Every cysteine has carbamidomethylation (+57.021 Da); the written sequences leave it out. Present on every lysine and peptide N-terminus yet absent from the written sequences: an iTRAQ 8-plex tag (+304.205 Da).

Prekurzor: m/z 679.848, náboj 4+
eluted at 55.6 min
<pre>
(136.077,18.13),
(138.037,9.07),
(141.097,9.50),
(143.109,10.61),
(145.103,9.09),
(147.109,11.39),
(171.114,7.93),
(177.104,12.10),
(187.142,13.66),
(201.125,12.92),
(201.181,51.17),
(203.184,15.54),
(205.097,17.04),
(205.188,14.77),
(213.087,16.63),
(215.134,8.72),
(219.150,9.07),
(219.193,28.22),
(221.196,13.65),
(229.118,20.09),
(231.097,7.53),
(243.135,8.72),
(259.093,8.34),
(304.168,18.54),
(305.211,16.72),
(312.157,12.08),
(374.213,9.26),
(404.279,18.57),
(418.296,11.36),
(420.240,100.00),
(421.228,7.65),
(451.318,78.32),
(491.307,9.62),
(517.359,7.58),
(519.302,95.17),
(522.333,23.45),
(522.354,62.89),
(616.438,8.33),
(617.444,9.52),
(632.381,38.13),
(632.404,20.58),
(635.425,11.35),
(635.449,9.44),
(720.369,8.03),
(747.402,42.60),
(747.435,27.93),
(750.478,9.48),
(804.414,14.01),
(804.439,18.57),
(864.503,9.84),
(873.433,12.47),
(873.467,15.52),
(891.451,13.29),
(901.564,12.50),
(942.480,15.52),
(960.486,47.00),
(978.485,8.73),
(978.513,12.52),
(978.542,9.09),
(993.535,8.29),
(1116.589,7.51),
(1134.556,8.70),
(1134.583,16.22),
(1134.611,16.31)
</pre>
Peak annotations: y1 +K at 451.318 | y2 +A at 522.354 | y3 +L at 635.449 | y4 +D at 750.478 | y5 +N at 864.503 | y6 +E at 993.535 | b1 +D at 420.240 | b2 +V at 519.302 | b3 +L at 632.381 | b4 +D at 747.435 | b5 +G at 804.439 | b6 +S at 891.451 | b7 +S at 978.513 | b9 +VG at 1134.583 | b6-H2O at 873.467 | b7-H2O at 960.486 | b9-H2O at 1116.589 | a2 at 491.307 | int. GF-CO at 177.104 | int. LD-CO at 201.125 | int. GF at 205.097 | int. ET-H2O at 213.087 | int. LD at 229.118 | int. ET at 231.097 | int. LE at 243.135 | int. VGF at 304.168 | intact tag at 305.211
Leading candidate: DVLDGSSVGFVETLENDLAK (prob. 99%)
Modifications: only the fixed ones
Chemical formula: C105[13C]14H194N28[15N]2O41
Explained intensity: 57%
Bond coverage: 14 of 19
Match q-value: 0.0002
Protein: 2,3-bisphosphoglycerate-independent phosphoglycerate mutase (Ahy_A04g018609, A0A445DE35)
Order taken from the database: V8-G9, F10-L14

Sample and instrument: Sample organism: Arachis hypogaea. The digesting enzyme was trypsin. Mass spectrometer used: TripleTOF 5600.